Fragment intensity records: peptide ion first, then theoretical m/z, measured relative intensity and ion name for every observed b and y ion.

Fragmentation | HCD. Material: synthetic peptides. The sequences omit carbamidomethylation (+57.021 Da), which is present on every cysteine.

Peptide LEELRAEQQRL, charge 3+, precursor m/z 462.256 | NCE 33
```text
243.13,8.0 [b2]
416.26,3.0 [y3]
450.75,12.0 [y7++]
507.30,32.0 [y8++]
544.32,5.0 [y4]
571.82,72.0 [y9++]
627.33,14.0 [b10++]
636.34,100.0 [y10++]
673.36,3.0 [y5]
744.40,8.0 [y6]
```

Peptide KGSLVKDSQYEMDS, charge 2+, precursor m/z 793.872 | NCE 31
```text
106.05,3.0 [y1]
186.12,13.0 [b2]
221.08,23.0 [y2]
352.12,18.0 [y3]
386.24,11.0 [b4]
472.26,6.0 [b9++]
485.31,53.0 [b5]
553.80,18.0 [b10++]
613.40,21.0 [b6]
618.32,55.0 [b11++]
683.84,22.0 [b12++]
728.43,11.0 [b7]
741.35,100.0 [b13++]
943.52,31.0 [b9]
1102.44,11.0 [y9]
1106.58,29.0 [b10]
1235.63,29.0 [b11]
1458.64,8.0 [y13]
```

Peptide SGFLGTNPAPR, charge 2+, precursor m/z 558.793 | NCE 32
```text
145.06,2.0 [b2]
175.12,2.0 [y1]
272.17,9.0 [y2]
292.13,48.0 [b3]
343.21,2.0 [y3]
405.21,3.0 [b4]
413.23,2.0 [y8++]
440.26,37.0 [y4]
462.23,2.0 [b5]
554.30,15.0 [y5]
655.35,16.0 [y6]
712.37,100.0 [y7]
825.46,33.0 [y8]
972.53,2.0 [y9]
```

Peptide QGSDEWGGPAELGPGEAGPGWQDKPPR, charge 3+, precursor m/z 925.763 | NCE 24
```text
175.12,1.2 [y1]
186.09,6.0 [b2]
249.16,1.2 [y4++]
272.17,1.2 [y2]
273.12,3.6 [b3]
369.22,17.9 [y3]
388.15,6.0 [b4]
497.32,13.1 [y4]
517.19,9.5 [b5]
540.78,8.3 [y9++]
569.29,11.9 [y10++]
604.81,9.5 [y11++]
612.35,2.4 [y5]
669.33,2.4 [y12++]
703.27,8.3 [b6]
740.40,2.4 [y6]
746.37,20.2 [y14++]
760.29,3.6 [b7]
774.88,39.3 [y15++]
817.31,3.6 [b8]
831.42,23.8 [y16++]
895.94,9.5 [y17++]
931.46,3.6 [y18++]
979.99,34.5 [y19++]
985.40,1.2 [b10]
1008.50,35.7 [y20++]
1037.01,100.0 [y21++]
1080.56,3.6 [y9]
1114.44,3.6 [b11]
1130.05,36.9 [y22++]
1137.58,6.0 [y10]
1194.57,8.3 [y23++]
1208.62,3.6 [y11]
1227.53,3.6 [b12]
1252.09,4.8 [y24++]
1284.55,2.4 [b13]
1295.60,3.6 [y25++]
1324.11,2.4 [y26++]
1491.73,3.6 [y14]
1548.76,2.4 [y15]
```